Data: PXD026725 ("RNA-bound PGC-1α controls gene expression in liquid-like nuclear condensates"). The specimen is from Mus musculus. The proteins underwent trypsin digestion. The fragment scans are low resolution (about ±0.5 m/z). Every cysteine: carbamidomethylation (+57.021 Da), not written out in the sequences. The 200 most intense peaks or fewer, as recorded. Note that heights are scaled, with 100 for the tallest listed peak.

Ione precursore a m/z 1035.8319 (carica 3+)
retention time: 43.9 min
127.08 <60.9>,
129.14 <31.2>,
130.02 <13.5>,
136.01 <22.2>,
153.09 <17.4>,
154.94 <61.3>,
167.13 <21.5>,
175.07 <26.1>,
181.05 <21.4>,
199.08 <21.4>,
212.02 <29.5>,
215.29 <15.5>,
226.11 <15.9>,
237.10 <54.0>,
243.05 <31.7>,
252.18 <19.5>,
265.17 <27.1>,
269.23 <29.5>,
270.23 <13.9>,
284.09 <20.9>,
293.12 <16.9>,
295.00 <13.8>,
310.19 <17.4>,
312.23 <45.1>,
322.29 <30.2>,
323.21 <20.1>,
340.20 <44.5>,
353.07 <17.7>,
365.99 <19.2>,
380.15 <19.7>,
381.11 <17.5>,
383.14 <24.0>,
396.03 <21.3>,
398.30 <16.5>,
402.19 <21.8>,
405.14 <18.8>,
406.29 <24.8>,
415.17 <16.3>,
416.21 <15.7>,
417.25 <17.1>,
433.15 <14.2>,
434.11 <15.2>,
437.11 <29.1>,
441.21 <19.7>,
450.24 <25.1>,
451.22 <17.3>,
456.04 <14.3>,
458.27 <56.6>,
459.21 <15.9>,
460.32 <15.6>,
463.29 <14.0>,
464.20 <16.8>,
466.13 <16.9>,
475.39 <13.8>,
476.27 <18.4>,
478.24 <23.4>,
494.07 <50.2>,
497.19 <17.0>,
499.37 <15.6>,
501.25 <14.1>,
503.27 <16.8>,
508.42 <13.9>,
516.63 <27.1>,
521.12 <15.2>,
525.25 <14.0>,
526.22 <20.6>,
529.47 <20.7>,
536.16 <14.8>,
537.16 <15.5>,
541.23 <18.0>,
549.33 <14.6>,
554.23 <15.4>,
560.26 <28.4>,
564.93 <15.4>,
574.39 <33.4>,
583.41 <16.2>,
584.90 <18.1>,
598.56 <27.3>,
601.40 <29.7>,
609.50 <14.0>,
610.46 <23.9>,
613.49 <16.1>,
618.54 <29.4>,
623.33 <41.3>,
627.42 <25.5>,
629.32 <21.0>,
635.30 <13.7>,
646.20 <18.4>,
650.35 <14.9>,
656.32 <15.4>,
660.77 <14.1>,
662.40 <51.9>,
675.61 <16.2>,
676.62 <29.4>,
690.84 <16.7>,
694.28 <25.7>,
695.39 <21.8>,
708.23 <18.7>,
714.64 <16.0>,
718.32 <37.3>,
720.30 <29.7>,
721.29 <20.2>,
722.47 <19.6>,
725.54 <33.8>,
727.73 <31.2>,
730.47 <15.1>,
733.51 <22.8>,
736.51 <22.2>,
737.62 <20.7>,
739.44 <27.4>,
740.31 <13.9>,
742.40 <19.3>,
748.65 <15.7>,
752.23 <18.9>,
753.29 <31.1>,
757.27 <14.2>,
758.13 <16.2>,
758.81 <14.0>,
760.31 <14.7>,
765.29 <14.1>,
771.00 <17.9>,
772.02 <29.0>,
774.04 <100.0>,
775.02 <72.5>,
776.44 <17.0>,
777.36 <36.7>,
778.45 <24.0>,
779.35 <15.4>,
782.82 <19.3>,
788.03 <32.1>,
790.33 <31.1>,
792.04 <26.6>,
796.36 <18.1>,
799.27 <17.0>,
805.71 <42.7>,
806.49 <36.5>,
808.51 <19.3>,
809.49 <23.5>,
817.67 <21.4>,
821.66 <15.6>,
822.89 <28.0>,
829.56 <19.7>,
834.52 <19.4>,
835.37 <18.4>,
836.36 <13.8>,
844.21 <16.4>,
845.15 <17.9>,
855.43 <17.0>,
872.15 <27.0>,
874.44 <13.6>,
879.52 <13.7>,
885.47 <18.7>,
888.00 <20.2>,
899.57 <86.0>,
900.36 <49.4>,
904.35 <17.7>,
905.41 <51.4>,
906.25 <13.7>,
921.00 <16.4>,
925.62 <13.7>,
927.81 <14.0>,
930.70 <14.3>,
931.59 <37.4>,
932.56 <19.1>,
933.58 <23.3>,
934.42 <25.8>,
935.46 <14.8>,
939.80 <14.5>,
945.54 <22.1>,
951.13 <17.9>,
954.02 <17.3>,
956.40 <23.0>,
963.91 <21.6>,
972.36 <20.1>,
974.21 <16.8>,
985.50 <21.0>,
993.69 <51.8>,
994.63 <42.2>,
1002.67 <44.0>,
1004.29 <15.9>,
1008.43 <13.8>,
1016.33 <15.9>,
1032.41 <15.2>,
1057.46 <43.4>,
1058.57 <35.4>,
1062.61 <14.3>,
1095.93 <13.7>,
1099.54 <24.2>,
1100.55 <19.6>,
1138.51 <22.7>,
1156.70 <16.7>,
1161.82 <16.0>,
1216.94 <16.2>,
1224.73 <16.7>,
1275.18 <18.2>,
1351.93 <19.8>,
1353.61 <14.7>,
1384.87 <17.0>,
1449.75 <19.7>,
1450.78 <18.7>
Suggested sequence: GGAGPPGPEGGKGPAGPPGPPGASGSPGLQGM[Oxidation]PGER
ID confidence: 90%
Formula: C131H205N41O45S; Monoisotopic mass: 3104.4734 Da; Mass error: +0.2 ppm; Protein: Collagen alpha-1(III) chain (Col3a1, P08121); Order not shown by the fragments: G1-G4, P6-G10, G11-G16, P17-S26, P27-L29, G31-M32, P33-E35
Ion assignments: 175.07 = y1; 243.05 = b4; 340.20 = b5; 441.21 = y4-NH3; 458.27 = y4; 459.21 = y4 13C; 476.27 = b7-H2O; 662.40 = y6; 720.30 = b9 or b18++; 777.36 = b10; 778.45 = b10 13C; 788.03 = b20-H2O++; 790.33 = y7; 834.52 = y18++ or b11; 885.47 = y8-H2O; 931.59 = y20++; 1057.46 = y10; 1058.57 = y10 13C; 1099.54 = b14-NH3; 1100.55 = b14-NH3 13C